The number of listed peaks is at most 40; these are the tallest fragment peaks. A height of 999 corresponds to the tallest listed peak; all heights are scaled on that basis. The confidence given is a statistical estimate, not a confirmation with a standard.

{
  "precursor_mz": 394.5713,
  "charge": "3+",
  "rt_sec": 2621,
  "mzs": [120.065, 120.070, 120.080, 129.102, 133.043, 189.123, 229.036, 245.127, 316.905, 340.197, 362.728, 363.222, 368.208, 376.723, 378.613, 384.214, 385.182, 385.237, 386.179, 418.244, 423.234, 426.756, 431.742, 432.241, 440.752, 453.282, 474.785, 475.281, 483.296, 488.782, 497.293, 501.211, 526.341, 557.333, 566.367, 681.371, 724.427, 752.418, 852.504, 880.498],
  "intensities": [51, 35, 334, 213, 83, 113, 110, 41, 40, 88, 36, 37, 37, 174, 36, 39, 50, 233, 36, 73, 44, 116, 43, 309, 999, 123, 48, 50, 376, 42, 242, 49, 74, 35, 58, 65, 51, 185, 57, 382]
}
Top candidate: KAGRIPEQILG - very likely, 90%
PTMs: none
Mass error: -0.6 ppm
Matched intensity: 57%
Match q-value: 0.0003
Order taken from the database: K1-I5, P6-E7, L10-G11
Explained peaks: {"440.752": "b8++", "880.498": "b8", "120.080": "b3-H2O++", "432.241": "b8-NH3++", "497.293": "b9++", "752.418": "y7-NH3", "376.723": "b7++", "189.123": "y2", "526.341": "b5", "852.504": "a8", "431.742": "b8-H2O++", "488.782": "b9-NH3++", "368.208": "b7-NH3++"}

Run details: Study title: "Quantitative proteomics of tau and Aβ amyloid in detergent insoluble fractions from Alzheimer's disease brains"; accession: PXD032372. Sample species: Homo sapiens. Experimental condition: material: frontal cortex; clinical group: Alzheimer's disease. Proteins were proteolysed with Lys-N. Acquisition: HCD on Orbitrap Eclipse.